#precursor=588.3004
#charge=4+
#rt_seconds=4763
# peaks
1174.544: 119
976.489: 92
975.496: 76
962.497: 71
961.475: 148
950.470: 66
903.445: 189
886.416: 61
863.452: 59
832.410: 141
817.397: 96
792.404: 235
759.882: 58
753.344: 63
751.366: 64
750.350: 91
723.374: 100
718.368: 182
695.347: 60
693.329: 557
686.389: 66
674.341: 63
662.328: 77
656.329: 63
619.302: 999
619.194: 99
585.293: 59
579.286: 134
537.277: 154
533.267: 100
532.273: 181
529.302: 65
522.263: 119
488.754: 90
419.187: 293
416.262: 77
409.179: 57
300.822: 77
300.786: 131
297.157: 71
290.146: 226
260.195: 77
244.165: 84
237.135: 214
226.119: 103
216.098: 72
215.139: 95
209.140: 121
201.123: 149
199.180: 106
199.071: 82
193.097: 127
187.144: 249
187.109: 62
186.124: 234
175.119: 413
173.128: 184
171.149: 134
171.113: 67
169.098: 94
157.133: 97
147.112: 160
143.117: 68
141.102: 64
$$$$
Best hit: unknown

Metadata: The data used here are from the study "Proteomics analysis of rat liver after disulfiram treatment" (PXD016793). The biological material was derived from Rattus norvegicus. Recorded for this sample: strain: Sprague-Dawley; material: liver; treatment: none (standard diet alone); dose: 0 mg/kg body weight; medium: standard diet; time: 12 weeks. Proteolysis: trypsin. Mass spectrometer Q Exactive, fragmentation HCD.